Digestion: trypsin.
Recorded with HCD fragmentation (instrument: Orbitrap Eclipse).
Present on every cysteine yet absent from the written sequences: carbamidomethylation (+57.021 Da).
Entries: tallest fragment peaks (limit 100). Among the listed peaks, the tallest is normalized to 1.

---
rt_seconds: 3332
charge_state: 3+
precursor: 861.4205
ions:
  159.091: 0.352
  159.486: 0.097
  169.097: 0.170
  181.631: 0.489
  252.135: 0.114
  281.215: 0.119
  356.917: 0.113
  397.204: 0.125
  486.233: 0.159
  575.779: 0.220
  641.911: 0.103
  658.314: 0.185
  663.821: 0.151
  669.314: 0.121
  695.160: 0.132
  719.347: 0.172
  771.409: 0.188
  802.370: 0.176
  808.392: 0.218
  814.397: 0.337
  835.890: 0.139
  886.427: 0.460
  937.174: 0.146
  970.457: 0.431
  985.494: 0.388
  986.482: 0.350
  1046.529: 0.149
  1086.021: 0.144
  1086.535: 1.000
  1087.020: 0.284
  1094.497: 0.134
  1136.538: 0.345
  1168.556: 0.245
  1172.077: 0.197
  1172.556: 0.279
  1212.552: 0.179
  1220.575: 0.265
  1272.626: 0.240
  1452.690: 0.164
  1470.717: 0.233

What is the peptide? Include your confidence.
AAPATSINRDDPTWTVDLFNSYK
Match confidence: secure, 99%

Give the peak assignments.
{"159.09": "Imm-W", "169.10": "internal AP", "397.20": "y3", "486.23": "internal PTWT", "658.31": "y5", "771.41": "y6", "886.43": "y7", "985.49": "y8", "1086.02": "y18(2+)", "1086.54": "y9", "1094.50": "b11-H2O", "1136.54": "y19(2+)", "1172.08": "y20(2+)", "1220.58": "y21(2+)", "1272.63": "y10", "1452.69": "y12-H2O", "1470.72": "y12"}

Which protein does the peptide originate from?
1,3-beta-glucanosyltransferase GAS1 (GAS1, P22146), residues 119 to 141.

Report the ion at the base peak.
The signal at m/z 1086.535 corresponds to y9, namely the last 9 residues (TVDLFNSYK), charge 1+.

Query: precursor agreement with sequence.
Taking 861.4222 as the calculated m/z, the error equals -2.0 ppm.

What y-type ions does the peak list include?
y3, y5, y6, y7, y8, y9, y10, y12, y18, y19, y20 and y21.